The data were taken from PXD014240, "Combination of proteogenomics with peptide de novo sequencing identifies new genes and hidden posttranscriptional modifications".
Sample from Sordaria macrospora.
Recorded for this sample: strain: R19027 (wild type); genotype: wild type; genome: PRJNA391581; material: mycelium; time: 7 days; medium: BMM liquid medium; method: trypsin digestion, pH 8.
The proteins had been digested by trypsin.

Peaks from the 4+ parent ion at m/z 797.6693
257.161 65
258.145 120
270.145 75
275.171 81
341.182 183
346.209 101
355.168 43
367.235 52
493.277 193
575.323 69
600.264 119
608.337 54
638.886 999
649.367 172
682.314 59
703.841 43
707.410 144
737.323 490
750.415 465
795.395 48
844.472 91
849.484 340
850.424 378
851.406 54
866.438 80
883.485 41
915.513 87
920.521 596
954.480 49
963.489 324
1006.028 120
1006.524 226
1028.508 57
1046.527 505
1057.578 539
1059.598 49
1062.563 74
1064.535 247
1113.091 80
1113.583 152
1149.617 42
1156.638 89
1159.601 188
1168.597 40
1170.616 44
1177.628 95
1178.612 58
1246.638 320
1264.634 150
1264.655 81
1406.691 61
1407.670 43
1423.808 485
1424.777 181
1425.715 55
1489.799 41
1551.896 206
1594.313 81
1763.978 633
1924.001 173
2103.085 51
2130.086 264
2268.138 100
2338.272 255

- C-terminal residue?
  K (lysine).

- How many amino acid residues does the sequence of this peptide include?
  Peptide length = 30 residues.

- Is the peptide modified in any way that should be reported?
  Yes, it has carbamidomethylation on C13.

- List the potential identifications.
    PATTNDHILTLSC(+57.02)PDKPGIVHAVTGVFAQK [0.99]

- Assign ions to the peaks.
  y2-H2O: 257.161
y2-NH3: 258.145
b3: 270.145
y2: 275.171
PDK internal: 341.182
y3: 346.209
PGIV internal: 367.235
y4: 493.277
y5-NH3: 575.323
b6: 600.264
PDKPGI internal: 608.337
y6: 649.367
b13-H2O^2: 703.841
b7: 737.323
y7: 750.415
y8: 849.484
y9: 920.521
b9: 963.489
y19^2: 1006.028
y19^2 13C: 1006.524
b10-H2O: 1046.527
y10: 1057.578
y20^2: 1062.563
b10: 1064.535
y21^2: 1113.091
y21^2 13C: 1113.583
y11: 1156.638
b11-H2O: 1159.601
b11: 1177.628
b12-H2O: 1246.638
b12: 1264.655
b13-NH3: 1407.670
y14: 1423.808
y15: 1551.896
y17: 1763.978
y18: 1924.001
b21: 2268.138
y22: 2338.272